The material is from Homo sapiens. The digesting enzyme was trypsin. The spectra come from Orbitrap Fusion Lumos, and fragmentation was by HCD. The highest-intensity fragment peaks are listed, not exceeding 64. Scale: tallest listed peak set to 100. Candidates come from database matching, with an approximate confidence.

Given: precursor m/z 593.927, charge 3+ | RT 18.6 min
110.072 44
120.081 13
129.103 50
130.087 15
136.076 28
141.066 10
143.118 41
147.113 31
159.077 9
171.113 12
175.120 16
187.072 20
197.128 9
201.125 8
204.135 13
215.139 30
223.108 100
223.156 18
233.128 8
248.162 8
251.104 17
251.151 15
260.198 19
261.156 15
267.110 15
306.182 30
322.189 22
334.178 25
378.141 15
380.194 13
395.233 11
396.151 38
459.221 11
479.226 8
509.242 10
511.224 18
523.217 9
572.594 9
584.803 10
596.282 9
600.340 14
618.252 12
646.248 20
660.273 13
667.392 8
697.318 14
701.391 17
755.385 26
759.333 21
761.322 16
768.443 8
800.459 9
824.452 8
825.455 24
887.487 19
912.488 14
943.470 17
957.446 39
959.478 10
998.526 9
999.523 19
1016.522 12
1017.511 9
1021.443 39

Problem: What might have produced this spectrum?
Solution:
#1 SYEEHIPYTHM(ox)N(deam)GGK: confident

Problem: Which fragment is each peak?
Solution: 110.072 = immonium H | 129.103 = y1-H2O | 130.087 = y1-NH3 | 136.076 = immonium Y | 147.113 = y1 | 204.135 = y2 | 223.108 = a2 | 251.104 = b2 | 261.156 = y3 | 378.141 = int(EEH-H2O) | 380.194 = int(EHI) | 396.151 = int(EEH) | 459.221 = y5-CH4SO | 479.226 = y9-CH4SO 2+ | 511.224 = y9 2+ | 523.217 = y5 | 572.594 = precursor-CH4SO 3+ | 596.282 = y6-CH4SO | 618.252 = a5 | 646.248 = b5 | 660.273 = y6 | 759.333 = b6 | 761.322 = y7 | 957.446 = y9-CH4SO | 1021.443 = y9

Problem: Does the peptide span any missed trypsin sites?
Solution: Count: 0.